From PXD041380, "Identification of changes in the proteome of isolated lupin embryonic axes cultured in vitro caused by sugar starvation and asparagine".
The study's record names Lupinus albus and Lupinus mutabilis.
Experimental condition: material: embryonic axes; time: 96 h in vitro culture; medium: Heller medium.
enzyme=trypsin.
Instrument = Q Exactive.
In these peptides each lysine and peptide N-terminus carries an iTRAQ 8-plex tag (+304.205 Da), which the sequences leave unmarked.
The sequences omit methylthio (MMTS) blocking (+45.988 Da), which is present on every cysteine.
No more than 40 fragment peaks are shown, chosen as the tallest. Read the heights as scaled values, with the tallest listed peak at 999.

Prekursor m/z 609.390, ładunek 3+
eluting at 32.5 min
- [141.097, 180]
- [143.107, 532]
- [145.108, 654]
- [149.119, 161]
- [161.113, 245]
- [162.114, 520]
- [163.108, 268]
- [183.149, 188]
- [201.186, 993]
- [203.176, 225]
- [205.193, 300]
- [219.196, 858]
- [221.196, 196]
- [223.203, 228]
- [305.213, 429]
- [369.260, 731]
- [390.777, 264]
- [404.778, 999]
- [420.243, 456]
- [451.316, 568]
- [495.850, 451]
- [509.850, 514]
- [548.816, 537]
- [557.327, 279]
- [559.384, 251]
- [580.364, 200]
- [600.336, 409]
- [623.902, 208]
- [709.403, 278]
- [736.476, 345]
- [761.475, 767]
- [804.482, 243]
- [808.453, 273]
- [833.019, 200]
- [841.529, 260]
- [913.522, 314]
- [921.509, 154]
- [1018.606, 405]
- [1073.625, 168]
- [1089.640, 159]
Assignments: 451.316 y1+ +K | 580.364 y2+ +E | 709.403 y3+ +E | 1018.606 y6+ +PIV | 1089.640 y7+ +A | 369.260 b1++ +K | 404.778 b2++ +A | 509.850 b4++ +PI | 559.384 b5++ +V | 623.902 b6++ +E | 305.213 cleaved tag
Potential peptides:
1) KAPIVEEK, probability 99%
Molecular formula: C62[13C]21H144N19[15N]3O22 | Monoisotopic mass: 1825.1441 Da | Backbone bonds with an ion: 6 of 7 | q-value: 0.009 | Neutral mass: 1825.148 Da | Specificity: one end was not made by the enzyme | Residues the ladder does not order: P3-I4